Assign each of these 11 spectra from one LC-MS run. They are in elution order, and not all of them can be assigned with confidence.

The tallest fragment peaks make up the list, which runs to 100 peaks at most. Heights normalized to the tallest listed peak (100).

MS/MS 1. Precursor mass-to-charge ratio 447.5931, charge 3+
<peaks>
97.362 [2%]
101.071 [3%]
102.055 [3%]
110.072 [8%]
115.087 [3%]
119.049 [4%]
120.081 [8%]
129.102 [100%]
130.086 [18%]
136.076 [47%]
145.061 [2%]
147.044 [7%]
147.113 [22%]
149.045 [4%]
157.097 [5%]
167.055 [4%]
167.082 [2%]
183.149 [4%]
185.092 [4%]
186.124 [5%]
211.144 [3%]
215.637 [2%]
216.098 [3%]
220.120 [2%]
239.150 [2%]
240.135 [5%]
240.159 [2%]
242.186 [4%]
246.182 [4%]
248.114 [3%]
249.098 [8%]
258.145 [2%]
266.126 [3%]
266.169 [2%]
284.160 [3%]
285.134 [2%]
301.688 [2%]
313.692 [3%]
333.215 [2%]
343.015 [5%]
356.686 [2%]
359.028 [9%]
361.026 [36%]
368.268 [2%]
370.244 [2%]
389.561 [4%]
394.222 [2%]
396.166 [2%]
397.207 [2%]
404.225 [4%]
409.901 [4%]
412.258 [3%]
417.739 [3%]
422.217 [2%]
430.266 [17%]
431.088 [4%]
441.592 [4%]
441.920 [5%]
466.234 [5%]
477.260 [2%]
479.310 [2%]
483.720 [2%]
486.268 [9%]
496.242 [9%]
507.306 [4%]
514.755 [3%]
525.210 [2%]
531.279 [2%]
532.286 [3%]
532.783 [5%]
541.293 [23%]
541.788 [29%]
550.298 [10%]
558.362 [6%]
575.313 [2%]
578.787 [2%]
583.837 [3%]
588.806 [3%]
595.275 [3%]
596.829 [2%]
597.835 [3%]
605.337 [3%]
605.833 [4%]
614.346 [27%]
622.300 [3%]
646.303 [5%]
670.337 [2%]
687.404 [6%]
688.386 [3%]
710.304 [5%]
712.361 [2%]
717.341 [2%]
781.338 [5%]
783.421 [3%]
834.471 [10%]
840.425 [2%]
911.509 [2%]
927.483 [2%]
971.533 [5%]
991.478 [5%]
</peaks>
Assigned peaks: 101.07 = Q immonium, 102.06 = E immonium, 110.07 = H immonium, 120.08 = F immonium, 129.10 = y1-H2O+, 130.09 = y1-NH3+, 147.11 = y1+, 215.64 = y4++, 242.19 = b2+, 246.18 = y2+, 284.16 = int. PSV, 333.22 = y3+, 370.24 = b3+, 394.22 = int. KQH, 409.90 = y10+++, 412.26 = y4-H2O+, 417.74 = y7++, 430.27 = y4+, 441.59 = parent-H2O+++, 441.92 = parent-NH3+++, 477.26 = y8-H2O++, 479.31 = a4+, 486.27 = y8++, 507.31 = b4+, 541.29 = y9-H2O++, 541.79 = y9-NH3++, 550.30 = y9++, 558.36 = y5+, 597.84 = b10++, 605.34 = y10-H2O++, 605.83 = y10-NH3++, 614.35 = y10++, 687.40 = y6+, 783.42 = b6+, 834.47 = y7+, 911.51 = b7+, 971.53 = y8+
Plausible peptides: {"LKQHFEKPSVK": 0.99}
Elemental formula: C62H101N17O16

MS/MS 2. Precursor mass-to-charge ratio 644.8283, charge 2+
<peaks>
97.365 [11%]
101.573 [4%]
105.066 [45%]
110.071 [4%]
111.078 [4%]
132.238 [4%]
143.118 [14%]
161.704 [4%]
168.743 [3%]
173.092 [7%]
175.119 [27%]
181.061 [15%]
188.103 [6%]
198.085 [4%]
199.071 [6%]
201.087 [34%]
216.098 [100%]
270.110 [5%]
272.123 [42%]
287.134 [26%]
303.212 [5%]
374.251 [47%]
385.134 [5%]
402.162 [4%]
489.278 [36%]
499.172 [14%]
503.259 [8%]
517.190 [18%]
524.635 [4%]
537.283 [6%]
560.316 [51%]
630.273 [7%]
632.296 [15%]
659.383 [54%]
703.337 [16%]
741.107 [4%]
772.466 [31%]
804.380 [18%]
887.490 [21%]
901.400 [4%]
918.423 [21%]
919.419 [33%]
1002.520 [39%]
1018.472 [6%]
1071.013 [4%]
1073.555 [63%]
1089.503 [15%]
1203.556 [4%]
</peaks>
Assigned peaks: no assignments
Plausible peptides: unassigned

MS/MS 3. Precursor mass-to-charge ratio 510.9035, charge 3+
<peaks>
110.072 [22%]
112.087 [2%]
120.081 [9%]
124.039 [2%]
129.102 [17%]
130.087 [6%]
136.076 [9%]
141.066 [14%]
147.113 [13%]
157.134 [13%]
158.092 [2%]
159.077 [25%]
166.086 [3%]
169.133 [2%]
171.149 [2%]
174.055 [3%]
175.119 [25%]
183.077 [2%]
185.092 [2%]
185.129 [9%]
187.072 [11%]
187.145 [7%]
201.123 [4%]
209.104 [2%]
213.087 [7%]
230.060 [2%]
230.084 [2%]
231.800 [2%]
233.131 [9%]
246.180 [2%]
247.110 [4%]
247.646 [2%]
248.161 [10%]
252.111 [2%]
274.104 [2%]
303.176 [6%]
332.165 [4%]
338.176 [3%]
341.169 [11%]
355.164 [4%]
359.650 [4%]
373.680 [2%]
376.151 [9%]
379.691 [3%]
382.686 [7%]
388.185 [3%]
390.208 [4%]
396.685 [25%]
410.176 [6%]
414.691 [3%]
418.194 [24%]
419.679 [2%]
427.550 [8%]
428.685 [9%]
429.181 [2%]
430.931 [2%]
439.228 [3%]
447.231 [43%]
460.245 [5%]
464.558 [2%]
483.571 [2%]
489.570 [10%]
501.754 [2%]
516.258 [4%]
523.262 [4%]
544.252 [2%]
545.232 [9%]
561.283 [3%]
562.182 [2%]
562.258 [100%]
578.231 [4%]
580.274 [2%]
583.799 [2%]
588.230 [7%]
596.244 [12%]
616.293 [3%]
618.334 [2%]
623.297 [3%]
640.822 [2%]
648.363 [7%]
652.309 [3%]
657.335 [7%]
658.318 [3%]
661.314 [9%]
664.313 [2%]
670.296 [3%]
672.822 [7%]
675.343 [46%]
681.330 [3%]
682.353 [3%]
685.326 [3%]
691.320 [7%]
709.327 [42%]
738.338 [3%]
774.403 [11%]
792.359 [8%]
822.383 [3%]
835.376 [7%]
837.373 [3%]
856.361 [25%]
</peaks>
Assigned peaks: no assignments
Plausible peptides: unidentified

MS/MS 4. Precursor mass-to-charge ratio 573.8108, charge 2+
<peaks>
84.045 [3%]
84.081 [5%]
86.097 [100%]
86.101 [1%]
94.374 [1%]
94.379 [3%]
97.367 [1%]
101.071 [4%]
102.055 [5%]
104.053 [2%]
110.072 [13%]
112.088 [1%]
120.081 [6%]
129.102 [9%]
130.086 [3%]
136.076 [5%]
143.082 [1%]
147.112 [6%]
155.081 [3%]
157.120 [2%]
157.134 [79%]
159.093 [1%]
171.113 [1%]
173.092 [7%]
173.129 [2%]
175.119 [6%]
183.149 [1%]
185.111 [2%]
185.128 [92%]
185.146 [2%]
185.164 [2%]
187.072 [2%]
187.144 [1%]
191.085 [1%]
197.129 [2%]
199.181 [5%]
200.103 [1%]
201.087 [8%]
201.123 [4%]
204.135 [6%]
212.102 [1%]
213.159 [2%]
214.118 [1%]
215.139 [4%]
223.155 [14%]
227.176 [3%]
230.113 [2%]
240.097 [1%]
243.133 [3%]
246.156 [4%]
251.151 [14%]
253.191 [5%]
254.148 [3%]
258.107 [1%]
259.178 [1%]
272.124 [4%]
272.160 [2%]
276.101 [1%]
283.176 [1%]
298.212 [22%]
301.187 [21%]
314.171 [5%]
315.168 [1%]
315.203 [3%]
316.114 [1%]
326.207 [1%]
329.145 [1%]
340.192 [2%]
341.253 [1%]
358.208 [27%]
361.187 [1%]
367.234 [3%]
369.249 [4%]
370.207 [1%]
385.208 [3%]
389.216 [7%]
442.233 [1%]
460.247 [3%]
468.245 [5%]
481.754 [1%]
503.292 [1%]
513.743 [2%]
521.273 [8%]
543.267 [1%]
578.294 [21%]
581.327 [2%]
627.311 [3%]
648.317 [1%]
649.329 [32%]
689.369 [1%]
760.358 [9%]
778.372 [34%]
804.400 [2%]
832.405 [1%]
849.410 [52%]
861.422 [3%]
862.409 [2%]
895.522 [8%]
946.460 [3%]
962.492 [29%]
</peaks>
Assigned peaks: 84.05 = E-H2O immonium, 84.08 = K-NH3 immonium, 86.10 = L/I immonium, 102.06 = E immonium, 129.10 = y1-H2O+, 130.09 = y1-NH3+, 136.08 = Y immonium, 147.11 = y1+, 155.08 = int. GP, 157.13 = a2+, 173.09 = int. AE-CO, 185.13 = b2+, 199.18 = int. LL-CO, 201.09 = int. AE, 204.14 = y2+, 212.10 = int. GPG, 227.18 = int. LL, 240.10 = int. EAG-H2O, 258.11 = int. EAG, 272.12 = int. AEA, 283.18 = y3-H2O+, 298.21 = b3+, 301.19 = y3+, 314.17 = int. LAE, 329.15 = int. AEAG, 341.25 = a4+, 358.21 = y4+, 369.25 = b4+, 385.21 = int. LAEA, 481.75 = y10++, 521.27 = y5+, 578.29 = y6+, 649.33 = y7+, 760.36 = y8-H2O+, 778.37 = y8+, 849.41 = y9+, 962.49 = y10+
Plausible peptides: {"ALLAEAGYGPGK": 0.90}
Elemental formula: C52H83N13O16

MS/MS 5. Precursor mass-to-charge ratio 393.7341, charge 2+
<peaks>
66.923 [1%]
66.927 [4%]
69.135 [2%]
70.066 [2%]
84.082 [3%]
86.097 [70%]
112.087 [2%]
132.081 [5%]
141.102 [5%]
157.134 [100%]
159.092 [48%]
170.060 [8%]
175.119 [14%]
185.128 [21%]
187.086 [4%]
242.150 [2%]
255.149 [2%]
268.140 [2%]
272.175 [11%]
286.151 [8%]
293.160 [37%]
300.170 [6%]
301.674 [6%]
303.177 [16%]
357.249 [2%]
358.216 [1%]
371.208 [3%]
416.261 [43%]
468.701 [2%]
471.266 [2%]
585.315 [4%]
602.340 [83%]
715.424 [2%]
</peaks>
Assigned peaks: 86.10 = L/I immonium, 112.09 = R-NH3 immonium, 157.13 = a2+, 159.09 = W immonium, 175.12 = y1+, 185.13 = b2+, 242.15 = b3+, 272.18 = int. WL-CO, 293.16 = y5-NH3++, 300.17 = int. WL, 301.67 = y5++, 358.22 = y6++, 371.21 = int. AWL, 585.32 = y5-NH3+, 602.34 = y5+, 715.42 = y6+
Plausible peptides: {"ALGAWLR": 0.40, "other": 0.60}

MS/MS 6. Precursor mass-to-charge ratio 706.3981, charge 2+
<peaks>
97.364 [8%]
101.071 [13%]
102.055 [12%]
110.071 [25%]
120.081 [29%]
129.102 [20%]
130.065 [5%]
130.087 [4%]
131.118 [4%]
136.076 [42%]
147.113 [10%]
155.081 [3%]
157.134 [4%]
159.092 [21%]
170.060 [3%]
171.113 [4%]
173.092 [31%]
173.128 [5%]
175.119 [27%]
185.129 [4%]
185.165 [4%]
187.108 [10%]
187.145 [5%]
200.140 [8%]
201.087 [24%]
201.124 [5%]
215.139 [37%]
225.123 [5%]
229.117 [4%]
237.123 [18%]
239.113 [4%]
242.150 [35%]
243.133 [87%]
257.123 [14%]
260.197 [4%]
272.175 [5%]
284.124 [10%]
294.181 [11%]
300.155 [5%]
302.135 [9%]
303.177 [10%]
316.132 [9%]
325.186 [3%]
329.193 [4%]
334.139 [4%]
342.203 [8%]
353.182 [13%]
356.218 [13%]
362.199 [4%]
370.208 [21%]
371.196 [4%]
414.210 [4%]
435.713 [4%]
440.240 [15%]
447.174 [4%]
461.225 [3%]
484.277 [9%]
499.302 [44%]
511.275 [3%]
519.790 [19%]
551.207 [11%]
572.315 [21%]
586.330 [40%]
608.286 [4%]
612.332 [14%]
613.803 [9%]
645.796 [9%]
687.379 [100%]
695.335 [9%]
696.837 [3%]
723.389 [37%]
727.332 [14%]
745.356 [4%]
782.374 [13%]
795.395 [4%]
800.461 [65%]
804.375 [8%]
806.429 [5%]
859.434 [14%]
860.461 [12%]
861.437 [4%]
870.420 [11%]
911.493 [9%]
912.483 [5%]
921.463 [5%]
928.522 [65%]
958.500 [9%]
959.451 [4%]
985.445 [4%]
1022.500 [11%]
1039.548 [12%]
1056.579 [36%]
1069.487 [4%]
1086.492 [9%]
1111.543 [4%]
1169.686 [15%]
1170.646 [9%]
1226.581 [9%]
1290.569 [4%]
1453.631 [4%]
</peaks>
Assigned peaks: no assignments
Plausible peptides: unidentified

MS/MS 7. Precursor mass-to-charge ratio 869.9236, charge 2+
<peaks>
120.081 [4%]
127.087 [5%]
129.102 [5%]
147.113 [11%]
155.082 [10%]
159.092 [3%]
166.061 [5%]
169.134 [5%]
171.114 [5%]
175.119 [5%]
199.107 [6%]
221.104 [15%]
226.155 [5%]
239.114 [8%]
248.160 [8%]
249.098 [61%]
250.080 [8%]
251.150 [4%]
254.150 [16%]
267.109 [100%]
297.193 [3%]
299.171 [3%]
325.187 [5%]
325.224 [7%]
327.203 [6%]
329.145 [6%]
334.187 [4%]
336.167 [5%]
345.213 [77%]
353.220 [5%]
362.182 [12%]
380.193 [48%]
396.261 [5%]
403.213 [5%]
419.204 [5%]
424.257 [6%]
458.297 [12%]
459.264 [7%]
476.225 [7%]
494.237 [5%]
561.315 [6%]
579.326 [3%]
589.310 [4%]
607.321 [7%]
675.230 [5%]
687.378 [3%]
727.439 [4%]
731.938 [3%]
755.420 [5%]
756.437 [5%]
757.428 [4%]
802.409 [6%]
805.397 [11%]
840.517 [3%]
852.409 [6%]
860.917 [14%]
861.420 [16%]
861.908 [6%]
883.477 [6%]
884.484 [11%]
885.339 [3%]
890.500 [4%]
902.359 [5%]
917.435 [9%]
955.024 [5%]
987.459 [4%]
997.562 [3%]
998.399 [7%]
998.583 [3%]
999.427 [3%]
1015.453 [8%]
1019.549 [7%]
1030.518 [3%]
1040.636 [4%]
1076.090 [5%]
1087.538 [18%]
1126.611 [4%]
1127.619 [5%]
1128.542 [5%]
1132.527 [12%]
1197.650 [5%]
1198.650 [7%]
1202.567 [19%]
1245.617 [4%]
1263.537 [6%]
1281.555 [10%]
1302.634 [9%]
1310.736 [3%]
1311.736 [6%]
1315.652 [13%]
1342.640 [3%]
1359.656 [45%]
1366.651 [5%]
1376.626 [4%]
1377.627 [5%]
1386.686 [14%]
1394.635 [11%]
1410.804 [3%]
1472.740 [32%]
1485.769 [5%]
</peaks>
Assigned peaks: no assignments
Plausible peptides: unknown

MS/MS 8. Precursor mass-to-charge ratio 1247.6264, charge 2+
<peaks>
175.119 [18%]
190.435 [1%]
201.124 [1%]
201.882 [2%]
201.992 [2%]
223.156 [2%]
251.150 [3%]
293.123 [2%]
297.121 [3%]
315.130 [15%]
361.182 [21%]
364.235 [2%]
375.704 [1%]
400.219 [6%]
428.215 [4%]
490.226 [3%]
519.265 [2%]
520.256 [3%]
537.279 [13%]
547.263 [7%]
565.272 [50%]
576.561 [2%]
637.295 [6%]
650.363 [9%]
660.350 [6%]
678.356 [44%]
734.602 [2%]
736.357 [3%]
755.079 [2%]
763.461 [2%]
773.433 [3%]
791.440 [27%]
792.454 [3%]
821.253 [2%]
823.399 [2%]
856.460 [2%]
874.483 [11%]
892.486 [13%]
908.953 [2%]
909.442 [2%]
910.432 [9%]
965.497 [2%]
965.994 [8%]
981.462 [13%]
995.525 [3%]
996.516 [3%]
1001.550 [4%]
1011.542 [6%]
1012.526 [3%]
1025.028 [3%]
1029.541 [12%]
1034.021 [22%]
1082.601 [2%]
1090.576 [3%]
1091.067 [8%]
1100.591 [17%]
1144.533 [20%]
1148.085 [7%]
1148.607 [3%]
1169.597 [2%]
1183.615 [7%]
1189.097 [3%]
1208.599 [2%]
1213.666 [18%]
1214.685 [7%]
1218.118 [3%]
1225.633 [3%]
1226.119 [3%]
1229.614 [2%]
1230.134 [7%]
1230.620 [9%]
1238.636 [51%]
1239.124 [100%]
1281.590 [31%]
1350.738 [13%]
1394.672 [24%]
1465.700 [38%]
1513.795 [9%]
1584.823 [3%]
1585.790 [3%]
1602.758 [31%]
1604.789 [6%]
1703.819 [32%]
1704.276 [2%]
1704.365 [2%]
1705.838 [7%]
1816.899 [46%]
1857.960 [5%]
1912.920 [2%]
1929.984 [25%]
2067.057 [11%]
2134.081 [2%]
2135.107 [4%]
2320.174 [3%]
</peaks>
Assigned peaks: 175.12 = y1+, 223.16 = int. IH-CO, 251.15 = int. IH, 297.12 = b3-H2O+, 315.13 = b3+, 361.18 = y3+, 364.24 = int. IHI, 400.22 = a4+, 428.22 = b4+, 490.23 = y4+, 537.28 = a5+, 547.26 = b5-H2O+, 565.27 = b5+, 637.30 = y5+, 650.36 = a6+, 660.35 = b6-H2O+, 678.36 = b6+, 736.36 = y6+, 773.43 = b7-H2O+, 791.44 = b7+, 823.40 = y7+, 874.48 = b8-H2O+, 892.49 = b8+, 908.95 = y16++, 910.43 = y8+, 965.50 = y17++, 981.46 = y9+, 1001.55 = a9+, 1011.54 = b9-H2O+, 1012.53 = b9-NH3+, 1025.03 = y18-H2O++, 1029.54 = b9+, 1034.02 = y18++, 1090.58 = y19++, 1100.59 = b10+, 1144.53 = y10+, 1213.67 = b11+, 1238.64 = parent-H2O++, 1239.12 = parent-NH3++, 1281.59 = y11+, 1350.74 = b12+, 1394.67 = y12+, 1465.70 = y13+, 1513.80 = b13+, 1584.82 = b14+, 1602.76 = y14+, 1703.82 = y15+, 1816.90 = y16+, 1857.96 = b17+, 1929.98 = y17+, 2067.06 = y18+, 2134.08 = b19+, 2320.17 = b21+
Plausible peptides: {"EANIHILTHALHYASSVFEGER": 0.99}
Elemental formula: C111H168N32O34

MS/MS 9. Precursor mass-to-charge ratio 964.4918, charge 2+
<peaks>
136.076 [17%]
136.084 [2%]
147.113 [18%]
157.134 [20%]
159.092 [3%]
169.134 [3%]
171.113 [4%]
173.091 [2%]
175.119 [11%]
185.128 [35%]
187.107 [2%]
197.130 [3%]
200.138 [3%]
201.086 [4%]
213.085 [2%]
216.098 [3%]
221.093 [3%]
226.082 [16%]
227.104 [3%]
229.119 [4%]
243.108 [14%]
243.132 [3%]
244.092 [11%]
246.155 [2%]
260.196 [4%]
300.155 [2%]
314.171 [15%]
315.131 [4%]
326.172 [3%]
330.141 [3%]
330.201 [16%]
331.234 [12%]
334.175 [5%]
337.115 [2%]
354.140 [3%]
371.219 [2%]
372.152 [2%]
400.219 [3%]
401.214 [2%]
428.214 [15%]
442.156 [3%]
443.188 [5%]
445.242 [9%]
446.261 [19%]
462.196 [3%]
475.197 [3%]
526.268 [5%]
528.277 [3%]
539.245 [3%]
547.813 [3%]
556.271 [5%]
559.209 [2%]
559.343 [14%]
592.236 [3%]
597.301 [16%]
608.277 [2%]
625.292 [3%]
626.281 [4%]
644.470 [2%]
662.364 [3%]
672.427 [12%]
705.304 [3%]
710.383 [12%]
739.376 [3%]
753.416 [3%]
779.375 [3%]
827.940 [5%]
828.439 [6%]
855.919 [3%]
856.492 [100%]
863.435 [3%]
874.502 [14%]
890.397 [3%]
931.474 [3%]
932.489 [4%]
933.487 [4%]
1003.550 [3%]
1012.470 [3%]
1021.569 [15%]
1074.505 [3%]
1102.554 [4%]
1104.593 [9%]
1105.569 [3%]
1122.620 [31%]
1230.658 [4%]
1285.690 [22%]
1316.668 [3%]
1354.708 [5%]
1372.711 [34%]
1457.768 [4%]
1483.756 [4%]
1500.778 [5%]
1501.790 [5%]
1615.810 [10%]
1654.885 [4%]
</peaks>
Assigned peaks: no assignments
Plausible peptides: unassigned

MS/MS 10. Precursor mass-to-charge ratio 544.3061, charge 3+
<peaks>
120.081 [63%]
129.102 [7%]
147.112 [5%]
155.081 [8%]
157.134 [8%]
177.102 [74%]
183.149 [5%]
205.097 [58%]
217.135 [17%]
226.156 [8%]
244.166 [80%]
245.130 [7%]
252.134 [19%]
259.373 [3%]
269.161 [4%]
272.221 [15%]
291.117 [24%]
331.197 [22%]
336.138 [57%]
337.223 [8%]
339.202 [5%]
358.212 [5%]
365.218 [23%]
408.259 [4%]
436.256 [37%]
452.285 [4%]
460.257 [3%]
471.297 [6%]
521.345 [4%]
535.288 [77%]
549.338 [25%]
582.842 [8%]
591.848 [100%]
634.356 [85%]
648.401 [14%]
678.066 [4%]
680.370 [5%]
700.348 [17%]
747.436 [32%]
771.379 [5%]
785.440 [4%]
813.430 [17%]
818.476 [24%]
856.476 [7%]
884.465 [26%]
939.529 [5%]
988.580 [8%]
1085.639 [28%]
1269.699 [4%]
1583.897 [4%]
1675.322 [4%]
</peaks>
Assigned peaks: 120.08 = F immonium, 129.10 = y1-H2O+, 147.11 = y1+, 155.08 = int. PG, 177.10 = a2+, 205.10 = b2+, 217.14 = int. ML-CO, 226.16 = y2-H2O+, 244.17 = y2+, 245.13 = int. ML, 252.13 = int. PPG, 331.20 = y3+, 336.14 = b3+, 339.20 = int. PGLA, 365.22 = y7-H2O++, 436.26 = int. PPGLA, 452.29 = int. PGLAI, 460.26 = y4-H2O+, 535.29 = y5+, 549.34 = int. PPGLAI, 582.84 = y12-H2O++, 591.85 = y12++, 634.36 = y6+, 700.35 = b7+, 747.44 = y7+, 785.44 = a8+, 813.43 = b8+, 818.48 = y8+, 856.48 = a9+, 884.47 = b9+, 988.58 = y10+, 1085.64 = y11+
Plausible peptides: {"GFMLPPGLAIVGFSPK": 0.99}
Elemental formula: C79H123N17O18S

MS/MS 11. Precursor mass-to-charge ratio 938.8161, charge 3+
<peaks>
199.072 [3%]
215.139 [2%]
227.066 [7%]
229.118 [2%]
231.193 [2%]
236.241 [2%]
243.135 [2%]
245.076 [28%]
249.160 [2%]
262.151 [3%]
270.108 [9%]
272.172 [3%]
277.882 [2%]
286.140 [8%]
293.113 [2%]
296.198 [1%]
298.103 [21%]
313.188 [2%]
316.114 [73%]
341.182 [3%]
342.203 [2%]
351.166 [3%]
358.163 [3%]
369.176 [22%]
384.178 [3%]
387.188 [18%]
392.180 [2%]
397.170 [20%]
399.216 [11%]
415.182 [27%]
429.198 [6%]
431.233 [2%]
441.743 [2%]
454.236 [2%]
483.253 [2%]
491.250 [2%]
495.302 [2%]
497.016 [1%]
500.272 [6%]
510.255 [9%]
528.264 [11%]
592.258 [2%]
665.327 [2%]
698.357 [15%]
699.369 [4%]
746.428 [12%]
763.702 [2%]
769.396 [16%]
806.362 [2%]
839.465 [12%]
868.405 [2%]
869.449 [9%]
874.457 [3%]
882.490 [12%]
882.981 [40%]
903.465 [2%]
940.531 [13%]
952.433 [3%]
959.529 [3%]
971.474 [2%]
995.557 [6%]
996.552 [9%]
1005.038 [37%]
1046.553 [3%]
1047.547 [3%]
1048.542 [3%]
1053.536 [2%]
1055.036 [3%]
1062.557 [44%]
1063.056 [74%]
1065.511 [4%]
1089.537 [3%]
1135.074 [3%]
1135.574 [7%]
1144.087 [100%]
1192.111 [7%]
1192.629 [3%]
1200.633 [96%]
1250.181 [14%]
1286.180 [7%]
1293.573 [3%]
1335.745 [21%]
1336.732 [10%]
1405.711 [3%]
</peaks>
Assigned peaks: 215.14 = int. LE-CO, 227.07 = b2-H2O+, 243.14 = int. LE, 245.08 = b2+, 262.15 = y2+, 286.14 = int. DAV, 298.10 = b3-H2O+, 316.11 = b3+, 341.18 = int. PSGV, 387.19 = a4+, 392.18 = int. LYD, 397.17 = b4-H2O+, 399.22 = y3+, 415.18 = b4+, 441.74 = y8++, 491.25 = int. VLYD, 500.27 = a5+, 510.26 = b5-H2O+, 528.26 = b5+, 698.36 = y6+, 746.43 = y14++, 769.40 = y7+, 806.36 = b7+, 839.47 = y15++, 874.46 = y16-NH3++, 882.49 = y8+, 882.98 = y16++, 995.56 = y9+, 1005.04 = y18++, 1053.54 = y19-H2O++, 1062.56 = y19++, 1063.06 = y19++ iso1, 1135.07 = b21-H2O++, 1135.57 = b21-NH3++, 1144.09 = b21++, 1192.11 = y21-NH3++, 1200.63 = y21++, 1250.18 = y22++, 1335.75 = y13+
Plausible peptides: {"EDAVLYDMLSWRPSGVILAGLEHSR": 0.99}
Elemental formula: C125H196N34O38S

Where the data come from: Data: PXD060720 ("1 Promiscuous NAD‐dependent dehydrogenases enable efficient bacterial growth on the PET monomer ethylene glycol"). Sample species: Paracoccus denitrificans SD1. The study asks which enzymes let Paracoccus denitrificans grow on the PET monomer ethylene glycol. Label-free whole-cell proteomics compared cells grown on ethylene glycol with cells grown on glyoxylate, and also profiled laboratory-evolved strains grown on ethylene glycol. Sample conditions: material: cells. The peptides result from digestion with trypsin. The spectra come from Orbitrap Exploris 480, and fragmentation was by HCD.